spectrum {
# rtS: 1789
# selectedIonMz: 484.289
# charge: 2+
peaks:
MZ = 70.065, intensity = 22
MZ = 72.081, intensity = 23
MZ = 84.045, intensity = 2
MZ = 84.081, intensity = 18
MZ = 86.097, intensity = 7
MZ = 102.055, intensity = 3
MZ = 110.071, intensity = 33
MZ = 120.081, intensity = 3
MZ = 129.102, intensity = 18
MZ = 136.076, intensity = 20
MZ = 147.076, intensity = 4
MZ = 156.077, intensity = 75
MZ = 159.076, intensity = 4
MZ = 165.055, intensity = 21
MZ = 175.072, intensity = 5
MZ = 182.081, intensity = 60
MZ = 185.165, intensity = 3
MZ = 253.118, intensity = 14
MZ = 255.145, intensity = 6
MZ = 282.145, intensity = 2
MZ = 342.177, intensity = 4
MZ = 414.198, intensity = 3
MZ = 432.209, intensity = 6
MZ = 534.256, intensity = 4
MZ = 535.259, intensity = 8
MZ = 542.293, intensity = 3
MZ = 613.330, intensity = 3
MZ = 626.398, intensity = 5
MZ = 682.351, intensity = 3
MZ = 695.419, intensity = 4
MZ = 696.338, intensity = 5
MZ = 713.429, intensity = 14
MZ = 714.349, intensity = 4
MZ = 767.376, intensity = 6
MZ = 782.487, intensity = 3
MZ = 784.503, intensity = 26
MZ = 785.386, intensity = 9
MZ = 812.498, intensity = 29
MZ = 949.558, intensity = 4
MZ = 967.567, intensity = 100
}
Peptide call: VIRSAVSVH
Confidence: 90%
Not ruled out: none
Modified residues: none | Calculated mass: 966.5611 Da | Matched intensity: 56% | Cleavages seen: 3 of 8 | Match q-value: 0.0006 | From protein: ATP synthase peripheral stalk subunit F6, mitochondrial (ATP5PF, P18859) | Residues: 12-20 | Observed mass: 966.563 Da | Residues the ladder does not order: V1-V6
Ions assigned: imm(V) = 72.081; imm(L/I) = 86.097; imm(H) = 110.071; y1 = 156.077; a2 = 185.165; y2 = 255.145; y3 = 342.177; b6 = 626.398; b7-H2O = 695.419; b7 = 713.429; a8 = 784.503; b8 = 812.498; p = 967.567

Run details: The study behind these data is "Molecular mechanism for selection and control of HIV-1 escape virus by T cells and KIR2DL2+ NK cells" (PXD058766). Organisms in this study: Homo sapiens and Human immunodeficiency virus 1. Experimental condition: strain: CD4.221-C*12:02; material: B lymphoblastoid cells; treatment: HIV-1 NL4-3 PolV472A infection; genotype: virus Pol V472A mutant; time: 3 days post infection; extract: HLA class I peptides (W6/32 immunoprecipitation); fraction: odd fraction pool. The peptides were not produced by a protease digestion step. Spectra were acquired on Q Exactive HF.